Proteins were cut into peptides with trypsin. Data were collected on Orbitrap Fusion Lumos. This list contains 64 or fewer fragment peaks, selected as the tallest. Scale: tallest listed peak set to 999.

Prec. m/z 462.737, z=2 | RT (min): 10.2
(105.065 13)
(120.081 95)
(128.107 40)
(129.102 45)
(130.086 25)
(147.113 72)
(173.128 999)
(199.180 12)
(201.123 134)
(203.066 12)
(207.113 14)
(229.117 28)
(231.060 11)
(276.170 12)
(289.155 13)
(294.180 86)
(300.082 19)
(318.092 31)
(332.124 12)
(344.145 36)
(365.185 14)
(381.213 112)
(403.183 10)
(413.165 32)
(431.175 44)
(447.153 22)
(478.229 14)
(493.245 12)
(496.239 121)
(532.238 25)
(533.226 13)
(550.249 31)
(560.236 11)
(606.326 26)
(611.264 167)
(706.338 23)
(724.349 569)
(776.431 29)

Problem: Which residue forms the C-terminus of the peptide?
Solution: That is lysine (K).

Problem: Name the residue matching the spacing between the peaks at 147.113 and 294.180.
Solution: Gap: 147.067 | Match: phenylalanine (F) | Residue mass: 147.068

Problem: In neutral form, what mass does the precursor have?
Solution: 923.459 Da, i.e. (m/z − 1.00728) × 2.

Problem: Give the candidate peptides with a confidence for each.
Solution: SILDDSFK (99%)

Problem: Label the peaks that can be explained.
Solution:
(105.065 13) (none)
(120.081 95) (immonium F)
(128.107 40) (none)
(129.102 45) (y1-H2O)
(130.086 25) (y1-NH3)
(147.113 72) (y1)
(173.128 999) (a2)
(199.180 12) (none)
(201.123 134) (b2)
(203.066 12) (int(DS))
(207.113 14) (none)
(229.117 28) (int(LD))
(231.060 11) (int(DD))
(276.170 12) (y2-H2O)
(289.155 13) (none)
(294.180 86) (y2)
(300.082 19) (int(DDS-H2O))
(318.092 31) (int(DDS))
(332.124 12) (none)
(344.145 36) (int(LDD))
(365.185 14) (none)
(381.213 112) (y3)
(403.183 10) (none)
(413.165 32) (none)
(431.175 44) (int(LDDS))
(447.153 22) (none)
(478.229 14) (y4-H2O)
(493.245 12) (none)
(496.239 121) (y4)
(532.238 25) (none)
(533.226 13) (none)
(550.249 31) (none)
(560.236 11) (none)
(606.326 26) (none)
(611.264 167) (y5)
(706.338 23) (y6-H2O)
(724.349 569) (y6)
(776.431 29) (none)

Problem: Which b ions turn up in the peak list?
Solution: b2.